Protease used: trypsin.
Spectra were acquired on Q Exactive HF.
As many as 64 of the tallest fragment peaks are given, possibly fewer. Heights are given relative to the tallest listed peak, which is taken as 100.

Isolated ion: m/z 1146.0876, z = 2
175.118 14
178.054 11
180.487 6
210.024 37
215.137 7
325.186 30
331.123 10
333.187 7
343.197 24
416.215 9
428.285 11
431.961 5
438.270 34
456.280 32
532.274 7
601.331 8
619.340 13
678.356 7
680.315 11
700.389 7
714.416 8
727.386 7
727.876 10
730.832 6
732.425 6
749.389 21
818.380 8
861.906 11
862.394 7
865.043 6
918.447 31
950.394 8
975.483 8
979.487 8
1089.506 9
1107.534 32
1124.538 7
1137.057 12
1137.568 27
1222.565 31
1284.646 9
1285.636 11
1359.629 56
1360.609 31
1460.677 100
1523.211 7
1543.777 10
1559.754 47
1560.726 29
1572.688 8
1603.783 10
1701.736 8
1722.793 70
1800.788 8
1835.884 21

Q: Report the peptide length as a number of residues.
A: 21 residues.

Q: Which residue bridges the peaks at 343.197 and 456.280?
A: The gap amounts to 113.083; the matching residue is leucine or isoleucine (L/I) at residue mass 113.084.

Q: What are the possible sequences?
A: LGATIIYVTHDQTEAMTLGTR
Reliability: very strong

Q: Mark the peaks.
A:
- y1, 175.118
- int. TI, 215.137
- b4-H2O, 325.186
- y3, 333.187
- b4, 343.197
- a5, 428.285
- b5-H2O, 438.270
- b5, 456.280
- y6, 678.356
- y12^2+, 680.315
- b7-H2O, 714.416
- y13^2+, 730.832
- b7, 732.425
- y7, 749.389
- y15^2+, 861.906
- y16^2+, 918.447
- y9, 979.487
- y10, 1107.534
- precursor-NH3^2+, 1137.568
- y11, 1222.565
- y12, 1359.629
- y13, 1460.677
- y14, 1559.754
- y15, 1722.793
- y16, 1835.884

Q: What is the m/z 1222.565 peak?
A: What appears at m/z 1222.565 is y11, namely the last 11 residues (DQTEAMTLGTR), charge 1+.

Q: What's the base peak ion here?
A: m/z 1460.677 is identified as y13, representing the last 13 residues (THDQTEAMTLGTR), charge 1+.